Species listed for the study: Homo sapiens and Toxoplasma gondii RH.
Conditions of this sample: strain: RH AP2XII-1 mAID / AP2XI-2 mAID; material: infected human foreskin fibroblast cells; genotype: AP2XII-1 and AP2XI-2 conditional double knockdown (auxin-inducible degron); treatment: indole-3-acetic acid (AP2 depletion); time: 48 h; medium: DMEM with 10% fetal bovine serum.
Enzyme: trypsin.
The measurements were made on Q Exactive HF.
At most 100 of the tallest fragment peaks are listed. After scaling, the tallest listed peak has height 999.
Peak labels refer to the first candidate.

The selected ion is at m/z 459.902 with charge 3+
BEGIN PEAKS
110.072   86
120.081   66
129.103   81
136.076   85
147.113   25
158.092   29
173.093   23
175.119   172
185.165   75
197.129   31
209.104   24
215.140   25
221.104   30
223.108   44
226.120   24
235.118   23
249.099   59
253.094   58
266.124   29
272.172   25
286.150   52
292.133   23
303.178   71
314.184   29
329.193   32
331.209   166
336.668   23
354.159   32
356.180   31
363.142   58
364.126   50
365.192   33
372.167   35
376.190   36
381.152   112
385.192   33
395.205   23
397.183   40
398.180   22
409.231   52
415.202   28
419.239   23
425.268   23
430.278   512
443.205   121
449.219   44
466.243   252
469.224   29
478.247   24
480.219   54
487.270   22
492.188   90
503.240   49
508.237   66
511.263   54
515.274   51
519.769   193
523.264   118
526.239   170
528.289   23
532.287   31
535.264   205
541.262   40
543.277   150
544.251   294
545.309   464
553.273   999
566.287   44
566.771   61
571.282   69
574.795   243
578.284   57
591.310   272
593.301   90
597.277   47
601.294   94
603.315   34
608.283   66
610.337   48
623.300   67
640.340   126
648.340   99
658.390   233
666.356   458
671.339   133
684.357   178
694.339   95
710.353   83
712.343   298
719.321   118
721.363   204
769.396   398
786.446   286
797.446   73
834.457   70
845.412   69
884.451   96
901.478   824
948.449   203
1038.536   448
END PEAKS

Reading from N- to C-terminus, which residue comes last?
R (arginine).

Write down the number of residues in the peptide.
The peptide is 12 residues long.

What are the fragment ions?
y1 +R at 175.119; y2 +Q at 303.178; y3 +Y at 466.243; y4 +S at 553.273; y5 +L at 666.356; b3 +FSH at 372.167; b4 +A at 443.205; b5 +T at 544.251; b7 +PA at 712.343; y1-NH3 at 158.092; y2-NH3 at 286.150; y3-NH3 at 449.219; y4-H2O at 535.264; b3-H2O at 354.159; b5-H2O at 526.239; b6-H2O at 623.300; b7-H2O at 694.339; internal-SHAT at 397.183; immonium H at 110.072; immonium F at 120.081; immonium Y at 136.076

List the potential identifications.
FSHATPALSYQR
P(correct): 99%
Also possible: n/a
Probably co-isolated: IVQHDQIDVGVR/3 at m/z 460.25, with y3 at 331.209; y4 at 430.278; y5 at 545.309; b5 at 593.301; y6 at 658.390; b6 at 721.363; y7 at 786.446; y8 at 901.478; y9 at 1038.536